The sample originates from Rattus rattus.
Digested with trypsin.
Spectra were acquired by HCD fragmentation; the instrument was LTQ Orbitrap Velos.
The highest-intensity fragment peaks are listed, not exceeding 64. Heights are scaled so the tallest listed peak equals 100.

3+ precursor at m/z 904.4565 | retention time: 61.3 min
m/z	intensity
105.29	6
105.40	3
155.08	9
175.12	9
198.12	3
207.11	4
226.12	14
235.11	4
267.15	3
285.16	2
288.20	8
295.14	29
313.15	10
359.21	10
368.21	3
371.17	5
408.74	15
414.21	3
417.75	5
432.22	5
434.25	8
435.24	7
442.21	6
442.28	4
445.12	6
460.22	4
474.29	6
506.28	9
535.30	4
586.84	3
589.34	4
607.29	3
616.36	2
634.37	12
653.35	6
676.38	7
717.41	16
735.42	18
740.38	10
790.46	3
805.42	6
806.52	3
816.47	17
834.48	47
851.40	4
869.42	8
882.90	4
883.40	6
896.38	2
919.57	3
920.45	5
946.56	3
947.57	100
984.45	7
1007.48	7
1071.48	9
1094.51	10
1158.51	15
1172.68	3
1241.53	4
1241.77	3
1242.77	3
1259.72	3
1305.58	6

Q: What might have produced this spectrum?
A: (+304.21)-ETVTVLPGASFFSSDESFAM(+15.99)IR (99%)

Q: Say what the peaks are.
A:
int(PG)	155.08
y1	175.12
int(SF-CO)	207.11
int(PGA)	226.12
int(SF)	235.11
int(FF-CO)	267.15
y2	288.20
int(FF)	295.14
int(PGAS)	313.15
b1	434.25
y3	435.24
y4-CH4SO	442.28
int(PGASF)	460.22
y4	506.28
b2	535.30
y5-CH4SO	589.34
int(PGASFF)	607.29
b3-H2O	616.36
b3	634.37
y5	653.35
y6-CH4SO	676.38
b4-H2O	717.41
b4	735.42
y6	740.38
y7-CH4SO	805.42
b5-H2O	816.47
b5	834.48
y7-H2O	851.40
y7	869.42
y16++	882.90
y16++ isotope	883.40
a6	919.57
y8-CH4SO	920.45
b6	947.57
y8	984.45
y9-CH4SO	1007.48
y9	1071.48
y10-CH4SO	1094.51
y10	1158.51
b9	1172.68
b10	1259.72
y11	1305.58

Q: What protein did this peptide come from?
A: Succinyl-CoA:3-ketoacid coenzyme A transferase 1, mitochondrial (Oxct1, B2GV06, Rattus norvegicus), residues 369 to 390.

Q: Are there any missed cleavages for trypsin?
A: No site was missed.